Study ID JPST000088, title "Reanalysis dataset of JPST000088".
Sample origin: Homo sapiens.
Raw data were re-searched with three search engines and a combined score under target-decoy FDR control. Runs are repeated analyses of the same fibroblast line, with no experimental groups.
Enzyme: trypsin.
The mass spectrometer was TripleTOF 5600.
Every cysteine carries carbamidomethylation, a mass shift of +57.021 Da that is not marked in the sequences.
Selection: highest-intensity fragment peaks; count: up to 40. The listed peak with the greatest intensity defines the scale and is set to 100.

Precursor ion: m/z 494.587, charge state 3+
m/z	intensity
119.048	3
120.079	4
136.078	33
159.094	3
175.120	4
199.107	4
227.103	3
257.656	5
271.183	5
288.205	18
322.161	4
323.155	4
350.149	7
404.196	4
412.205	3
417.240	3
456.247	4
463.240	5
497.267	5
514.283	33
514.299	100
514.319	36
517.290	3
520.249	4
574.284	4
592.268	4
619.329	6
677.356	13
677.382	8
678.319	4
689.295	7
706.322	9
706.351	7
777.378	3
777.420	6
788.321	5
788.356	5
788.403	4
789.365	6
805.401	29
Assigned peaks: 136.078 -> imm. Y, 159.094 -> imm. W, 175.120 -> y1, 199.107 -> internal-PE-CO, 227.103 -> internal-PE, 257.656 -> y4²⁺, 288.205 -> y2, 322.161 -> a2, 350.149 -> b2, 417.240 -> y3, 456.247 -> internal-LENV, 463.240 -> b3, 497.267 -> y4-NH3, 514.299 -> y4, 592.268 -> b4, 677.356 -> y5, 689.295 -> b5-NH3, 706.322 -> b5, 788.356 -> b6-NH3, 805.401 -> b6
Top hit: WYLENVYPELR [very strong, 99%]
Chemical formula: C71H100N16O19 | Calculated monoisotopic mass: 1480.7351 Da | Share of listed intensity explained: 64% | Backbone bonds with an ion: 9 of 10 | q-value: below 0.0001 | Neutral mass: 1480.739 Da | Order not fixed by the main ion series: W1-Y2